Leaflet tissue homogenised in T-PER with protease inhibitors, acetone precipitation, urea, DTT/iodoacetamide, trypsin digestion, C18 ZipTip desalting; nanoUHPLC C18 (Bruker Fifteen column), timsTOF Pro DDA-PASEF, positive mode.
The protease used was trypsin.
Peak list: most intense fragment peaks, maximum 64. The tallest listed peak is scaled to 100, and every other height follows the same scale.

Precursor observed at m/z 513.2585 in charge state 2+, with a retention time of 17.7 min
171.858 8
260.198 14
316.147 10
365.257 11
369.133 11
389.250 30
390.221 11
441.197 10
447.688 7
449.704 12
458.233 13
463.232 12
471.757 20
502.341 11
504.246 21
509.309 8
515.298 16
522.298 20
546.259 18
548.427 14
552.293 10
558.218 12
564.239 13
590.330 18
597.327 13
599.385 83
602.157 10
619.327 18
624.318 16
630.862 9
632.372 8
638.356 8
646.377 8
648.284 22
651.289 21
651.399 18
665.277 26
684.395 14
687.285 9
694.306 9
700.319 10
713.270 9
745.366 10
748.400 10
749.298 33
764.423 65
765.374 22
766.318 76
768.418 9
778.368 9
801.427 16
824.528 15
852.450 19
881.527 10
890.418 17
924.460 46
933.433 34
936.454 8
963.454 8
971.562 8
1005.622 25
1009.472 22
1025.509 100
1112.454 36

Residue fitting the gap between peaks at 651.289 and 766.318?
The distance between the peaks is 115.029, which fits the residue mass of aspartate (D), 115.027.

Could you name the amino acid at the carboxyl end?
K, that is, lysine.

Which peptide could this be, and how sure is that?
- TC(cam)NKFDLK, strong

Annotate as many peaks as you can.
260.198 (y2), 504.246 (prec-H2O++), 522.298 (y4), 632.372 (y5-H2O), 651.289 (b5), 749.298 (b6-NH3), 764.423 (y6), 766.318 (b6), 924.460 (y7), 1025.509 (prec)

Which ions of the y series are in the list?
y2, y4, y6 and y7.

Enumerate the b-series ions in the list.
b5 and b6.

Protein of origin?
Complement C3 (C3, P01024), residues 1357 to 1364.

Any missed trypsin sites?
The sequence shows 1: after K4.